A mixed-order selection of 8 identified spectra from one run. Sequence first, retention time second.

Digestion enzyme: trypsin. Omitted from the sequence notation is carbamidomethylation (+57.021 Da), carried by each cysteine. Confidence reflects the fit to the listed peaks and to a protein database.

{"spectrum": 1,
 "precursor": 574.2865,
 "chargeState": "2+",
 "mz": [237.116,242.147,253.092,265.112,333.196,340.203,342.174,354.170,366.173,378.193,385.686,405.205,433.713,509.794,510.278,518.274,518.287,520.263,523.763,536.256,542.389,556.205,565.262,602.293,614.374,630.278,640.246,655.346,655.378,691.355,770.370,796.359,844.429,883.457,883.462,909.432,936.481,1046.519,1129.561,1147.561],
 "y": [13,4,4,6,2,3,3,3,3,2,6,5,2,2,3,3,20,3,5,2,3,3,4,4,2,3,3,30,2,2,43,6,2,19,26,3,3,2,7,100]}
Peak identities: 405.21 y3 +TER, 518.29 y4 +L, 655.35 y5 +H, 770.37 y6 +D, 385.69 y6^2+, 883.46 y7 +I, 1046.52 y8 +Y, 523.76 y8^2+, 265.11 b2 +TY, 378.19 b3 +I, 630.28 b5 +DH, 433.71 y7-NH3^2+, 1147.56 precursor, 366.17 internal-IDH
Matches:
1) TYIDHLTER (prob. 0.99)
RT (min): 17.3

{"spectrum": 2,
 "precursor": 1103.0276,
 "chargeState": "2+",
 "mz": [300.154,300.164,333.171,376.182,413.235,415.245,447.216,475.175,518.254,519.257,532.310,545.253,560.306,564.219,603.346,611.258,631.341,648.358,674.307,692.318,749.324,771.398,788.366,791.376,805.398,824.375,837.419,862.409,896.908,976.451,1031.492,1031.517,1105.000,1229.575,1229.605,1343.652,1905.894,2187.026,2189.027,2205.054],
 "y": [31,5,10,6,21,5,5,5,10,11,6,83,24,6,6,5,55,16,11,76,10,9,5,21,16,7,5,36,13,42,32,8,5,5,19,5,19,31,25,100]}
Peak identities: 333.17 y3 +DAK, 545.25 y5 +PD, 692.32 y6 +F, 805.40 y7 +I, 1031.49 y9 +PE, 1229.61 y11 +PT, 1343.65 y12 +N, 896.91 y16^2+, 1905.89 y17 +I, 300.15 b3 +DAI, 413.24 b4 +I, 560.31 b5 +F, 631.34 b6 +A, 791.38 b7 +C, 862.41 b8 +A, 976.45 b9 +N, 674.31 y6-H2O, 788.37 y7-NH3, 532.31 a5, 603.35 a6
Matches:
1) DAIIFACANPTPEIFPDDAK (prob. 0.99)
RT (min): 76.2

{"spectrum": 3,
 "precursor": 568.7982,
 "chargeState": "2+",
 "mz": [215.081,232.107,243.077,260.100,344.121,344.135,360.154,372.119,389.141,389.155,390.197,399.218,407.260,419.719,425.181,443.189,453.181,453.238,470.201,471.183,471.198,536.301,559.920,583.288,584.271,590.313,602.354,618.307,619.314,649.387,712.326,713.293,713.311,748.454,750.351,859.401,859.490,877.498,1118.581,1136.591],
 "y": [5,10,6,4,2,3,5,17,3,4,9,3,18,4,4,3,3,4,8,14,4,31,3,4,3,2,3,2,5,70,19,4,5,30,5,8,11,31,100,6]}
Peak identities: 407.26 y3 +FIK, 536.30 y4 +E, 649.39 y5 +L, 748.45 y6 +V, 877.50 y7 +E, 260.10 b2 +QM, 389.16 b3 +E, 859.49 y7-H2O, 243.08 b2-NH3, 372.12 b3-NH3, 470.20 b4-H2O, 471.18 b4-NH3, 583.29 b5-H2O, 584.27 b5-NH3, 712.33 b6-H2O, 713.31 b6-NH3, 859.40 b7-H2O, 232.11 a2, 1136.59 precursor, 360.15 internal-MEV, 390.20 internal-LEF
Matches:
1) QMEVLEFIK (prob. 0.99)
RT (min): 62.0

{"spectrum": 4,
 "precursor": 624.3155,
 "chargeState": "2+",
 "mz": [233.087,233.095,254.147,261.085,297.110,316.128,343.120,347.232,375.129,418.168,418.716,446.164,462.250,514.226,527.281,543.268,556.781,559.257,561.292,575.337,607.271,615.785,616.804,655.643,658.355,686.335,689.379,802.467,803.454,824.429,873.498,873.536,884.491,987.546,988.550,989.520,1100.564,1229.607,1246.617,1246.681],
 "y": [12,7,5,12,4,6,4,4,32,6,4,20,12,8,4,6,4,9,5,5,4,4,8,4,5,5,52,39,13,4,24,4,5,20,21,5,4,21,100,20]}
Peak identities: 347.23 y3 +TVK, 462.25 y4 +D, 575.34 y5 +L, 689.38 y6 +N, 802.47 y7 +L, 873.50 y8 +A, 987.55 y9 +N, 261.09 b2 +ME, 375.13 b3 +N, 446.16 b4 +A, 559.26 b5 +L, 233.10 a2, 988.55 y9 isotope
Matches:
1) MENALNLDTVK (prob. 0.99)
RT (min): 34.8

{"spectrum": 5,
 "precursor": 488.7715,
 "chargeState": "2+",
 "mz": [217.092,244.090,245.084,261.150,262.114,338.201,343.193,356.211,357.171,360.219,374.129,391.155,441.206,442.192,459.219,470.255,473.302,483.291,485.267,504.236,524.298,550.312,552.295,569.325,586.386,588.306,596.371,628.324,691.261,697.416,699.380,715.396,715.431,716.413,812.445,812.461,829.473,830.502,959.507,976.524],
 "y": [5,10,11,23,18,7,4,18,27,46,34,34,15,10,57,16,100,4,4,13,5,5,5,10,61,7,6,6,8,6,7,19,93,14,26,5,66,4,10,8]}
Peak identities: 261.15 y2 +NK, 360.22 y3 +V, 473.30 y4 +I, 586.39 y5 +I, 715.43 y6 +E, 829.47 y7 +N, 262.11 b2 +FN, 391.16 b3 +E, 504.24 b4 +I, 343.19 y3-NH3, 697.42 y6-H2O, 812.45 y7-NH3, 245.08 b2-NH3, 374.13 b3-NH3, 244.09 internal-NE, 338.20 internal-EII-H2O, 356.21 internal-EII, 357.17 internal-NEI, 470.26 internal-NEII
Matches:
1) FNEIIVNK (prob. 0.99)
RT (min): 23.9

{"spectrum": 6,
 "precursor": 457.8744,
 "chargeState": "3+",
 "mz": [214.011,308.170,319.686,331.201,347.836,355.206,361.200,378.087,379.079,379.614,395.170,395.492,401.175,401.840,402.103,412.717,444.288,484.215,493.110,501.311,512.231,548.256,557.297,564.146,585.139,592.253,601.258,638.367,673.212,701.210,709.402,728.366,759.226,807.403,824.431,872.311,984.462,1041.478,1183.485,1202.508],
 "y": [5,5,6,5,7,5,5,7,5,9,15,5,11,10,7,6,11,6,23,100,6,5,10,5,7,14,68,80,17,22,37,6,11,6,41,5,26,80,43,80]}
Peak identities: 331.20 y3 +VGR, 444.29 y4 +I, 501.31 y5 +G, 638.37 y6 +H, 319.69 y6^2+, 709.40 y7 +A, 355.21 y7^2+, 824.43 y8 +D, 412.72 y8^2+, 984.46 y9 +C, 1041.48 y10 +G, 601.26 y11^2+ +C, 401.18 y11^3+, 807.40 y8-NH3, 484.22 y9-NH3^2+, 512.23 y10-H2O^2+, 1183.49 y11-H2O, 592.25 y11-H2O^2+, 308.17 internal-HGI, 378.09 internal-CGC, 493.11 internal-CGCD
Matches:
1) GICGCDAHGIVGR (prob. 0.99)
RT (min): 13.8

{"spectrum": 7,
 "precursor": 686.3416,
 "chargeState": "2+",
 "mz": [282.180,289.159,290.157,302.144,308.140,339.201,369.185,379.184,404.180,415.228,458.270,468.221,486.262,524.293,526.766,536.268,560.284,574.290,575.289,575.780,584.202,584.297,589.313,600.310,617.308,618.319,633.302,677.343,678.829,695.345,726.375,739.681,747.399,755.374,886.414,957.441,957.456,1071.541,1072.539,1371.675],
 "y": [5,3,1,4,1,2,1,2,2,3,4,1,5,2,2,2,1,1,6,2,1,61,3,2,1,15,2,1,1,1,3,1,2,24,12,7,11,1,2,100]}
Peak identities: 289.16 y3 +GGR, 404.18 y4 +D, 618.32 y6 +TL, 755.37 y7 +H, 886.41 y8 +M, 957.46 y9 +A, 584.30 y11^2+ +PI, 302.14 b3 +GFP, 415.23 b4 +I, 486.26 b5 +A, 617.31 b6 +M, 600.31 y6-H2O, 369.19 y7-H2O^2+, 526.77 y10-H2O^2+, 575.29 y11-H2O^2+, 575.78 y11-NH3^2+, 458.27 a5, 589.31 a6, 677.34 precursor-H2O^2+, 1371.68 precursor, 282.18 internal-PIA
Matches:
1) GFPIAMHTLDGGR (prob. 0.99)
RT (min): 41.5

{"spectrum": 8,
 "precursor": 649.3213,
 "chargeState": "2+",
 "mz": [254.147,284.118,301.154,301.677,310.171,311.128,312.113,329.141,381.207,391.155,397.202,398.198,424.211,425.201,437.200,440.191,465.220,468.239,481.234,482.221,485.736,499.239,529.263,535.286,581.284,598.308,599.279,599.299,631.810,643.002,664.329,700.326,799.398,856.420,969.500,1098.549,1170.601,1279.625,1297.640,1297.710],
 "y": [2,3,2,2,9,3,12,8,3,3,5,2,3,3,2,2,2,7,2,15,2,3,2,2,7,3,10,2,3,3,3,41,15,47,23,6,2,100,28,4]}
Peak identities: 310.17 y2 +YK, 381.21 y3 +A, 468.24 y4 +S, 599.28 y5 +M, 700.33 y6 +T, 799.40 y7 +V, 856.42 y8 +G, 969.50 y9 +L, 1098.55 y10 +E, 329.14 b3 +QAE, 499.24 b5 +LG, 598.31 b6 +V, 311.13 b3-H2O, 312.11 b3-NH3, 424.21 b4-H2O, 425.20 b4-NH3, 481.23 b5-H2O, 482.22 b5-NH3, 581.28 b6-NH3, 301.15 a3
Matches:
1) QAELGVTMSAYK (prob. 0.99)
RT (min): 32.5